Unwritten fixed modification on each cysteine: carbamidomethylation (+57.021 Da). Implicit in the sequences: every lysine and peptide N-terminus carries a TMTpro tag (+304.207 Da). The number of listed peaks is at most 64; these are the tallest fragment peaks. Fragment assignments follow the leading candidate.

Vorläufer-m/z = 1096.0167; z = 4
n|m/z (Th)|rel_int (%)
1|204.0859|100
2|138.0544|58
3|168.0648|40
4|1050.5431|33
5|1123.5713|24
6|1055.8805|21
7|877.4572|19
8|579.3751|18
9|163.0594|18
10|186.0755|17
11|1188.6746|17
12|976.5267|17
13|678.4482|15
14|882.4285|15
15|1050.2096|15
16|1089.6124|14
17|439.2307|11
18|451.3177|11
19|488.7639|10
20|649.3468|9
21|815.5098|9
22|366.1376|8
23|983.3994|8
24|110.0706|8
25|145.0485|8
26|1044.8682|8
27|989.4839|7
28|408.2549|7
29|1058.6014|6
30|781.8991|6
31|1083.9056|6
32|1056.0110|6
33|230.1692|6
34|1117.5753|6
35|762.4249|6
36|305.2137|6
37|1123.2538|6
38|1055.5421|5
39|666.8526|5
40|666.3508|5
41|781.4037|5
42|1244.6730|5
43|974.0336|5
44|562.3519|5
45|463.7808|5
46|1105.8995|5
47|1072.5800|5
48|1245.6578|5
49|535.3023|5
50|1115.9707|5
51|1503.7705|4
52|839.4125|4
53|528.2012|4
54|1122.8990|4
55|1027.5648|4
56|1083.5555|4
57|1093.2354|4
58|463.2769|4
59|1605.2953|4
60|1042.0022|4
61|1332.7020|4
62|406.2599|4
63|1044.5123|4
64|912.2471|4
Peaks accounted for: 451.3177 (y(1)) | 579.3751 (y(2)) | 678.4482 (y(3)) | 815.5098 (y(4)) | 408.2549 (y(4)^2+) | 1058.6014 (y(6)) | 1244.6730 (y(7)) | 666.3508 (y(8)^2+) | 781.4037 (y(10)^2+) | 882.4285 (y(12)^2+) | 406.2599 (b(1)) | 535.3023 (b(2)) | 649.3468 (b(3)) | 762.4249 (b(4)) | 877.4572 (b(5)) | 976.5267 (b(6)) | 1089.6124 (b(7)) | 1188.6746 (b(8)) | 562.3519 (y(2)-17) | 463.7808 (y(5)-17^2+) | 1072.5800 (b(7)-17) | 138.0544 (ox HexNAc fragment) | 168.0648 (ox HexNAc-2H2O) | 186.0755 (ox HexNAc-H2O) | 204.0859 (ox HexNAc) | 366.1376 (ox HexHexNAc) | 528.2012 (ox Hex2HexNAc) | 1055.5421 (Y0^3+) | 1123.2538 (Y1^3+) | 110.0706 (imm(H)) | 305.2137 (cleaved tag) | 666.8526 (y(8)^2+ iso1) | 781.8991 (y(10)^2+ iso1)
Peptide: TENLDVIVN[Glycan:HexNAc2Hex5]VSDTESWDQHVQK
Chance of being right: 90%
PTMs: an N-glycan of composition HexNAc2Hex5 on N9
Error: -3.1 ppm
Explained intensity: 65%
Backbone bonds with an ion: 17 of 21
Protein match: Sodium/potassium-transporting ATPase subunit beta-2 (ATP1B2, P14415)
Location: 88-109
Measured neutral mass: 4380.038 Da
Order not fixed by the main ion series: N9-V10, S11-D12, T13-E14, D17-Q18

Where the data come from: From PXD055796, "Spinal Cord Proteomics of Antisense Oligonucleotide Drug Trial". Organism(s): Homo sapiens. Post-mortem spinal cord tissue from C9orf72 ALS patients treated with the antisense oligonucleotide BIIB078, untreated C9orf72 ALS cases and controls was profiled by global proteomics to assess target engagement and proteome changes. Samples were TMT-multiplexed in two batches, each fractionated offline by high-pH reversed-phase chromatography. Sample details: run type: fraction series; material: spinal cord tissue; extract: high-pH reversed-phase peptide fraction; fraction: 62. The digesting enzyme was trypsin. The mass spectrometer used was Orbitrap Astral, with HCD as the fragmentation method.